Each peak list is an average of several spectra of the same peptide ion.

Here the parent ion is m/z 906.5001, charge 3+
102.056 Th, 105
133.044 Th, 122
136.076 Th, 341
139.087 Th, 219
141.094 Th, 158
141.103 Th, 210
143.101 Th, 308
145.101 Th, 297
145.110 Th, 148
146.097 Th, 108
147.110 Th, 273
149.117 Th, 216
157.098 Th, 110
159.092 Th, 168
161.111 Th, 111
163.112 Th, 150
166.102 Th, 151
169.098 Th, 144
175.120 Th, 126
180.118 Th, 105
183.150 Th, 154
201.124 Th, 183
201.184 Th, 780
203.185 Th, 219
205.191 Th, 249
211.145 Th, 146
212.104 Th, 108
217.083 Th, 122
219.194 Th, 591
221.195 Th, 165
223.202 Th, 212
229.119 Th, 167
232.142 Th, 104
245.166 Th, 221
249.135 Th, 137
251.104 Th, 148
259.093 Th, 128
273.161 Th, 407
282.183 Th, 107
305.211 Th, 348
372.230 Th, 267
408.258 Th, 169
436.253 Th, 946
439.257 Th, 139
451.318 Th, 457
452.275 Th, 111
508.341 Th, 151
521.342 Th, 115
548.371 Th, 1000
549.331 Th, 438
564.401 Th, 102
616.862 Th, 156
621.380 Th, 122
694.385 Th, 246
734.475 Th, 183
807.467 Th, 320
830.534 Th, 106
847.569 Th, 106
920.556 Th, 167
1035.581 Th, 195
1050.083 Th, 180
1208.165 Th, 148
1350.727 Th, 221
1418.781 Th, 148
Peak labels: 451.318 -> y1; 548.371 -> y2; 734.475 -> y4; 847.569 -> y5; 452.275 -> b1; 694.385 -> b4; 807.467 -> b5; 920.556 -> b6; 1035.581 -> b7; 1350.727 -> b10; 830.534 -> y5-NH3; 102.056 -> imm E; 136.076 -> imm Y; 305.211 -> whole tag
Interpretation: (+304.21)-FGGQILDTVDIEN(+0.98)YISVPK(+304.21) - confident
Modified residues: an iTRAQ 8-plex tag on the N-terminus, deamidation on N13 and an iTRAQ 8-plex tag on K19; Chemical formula: C110[13C]14H197N27[15N]2O38; Bonds covered: 10 of 18; Source protein: Alkyl hydroperoxide reductase subunit F (ahpF, P35340); Position in protein: 245-263; Order taken from the database: G2-Q4, T8-D10, I11-Y14, S16-V17

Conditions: The material is from Escherichia coli. For these spectra the fragmentation method was HCD.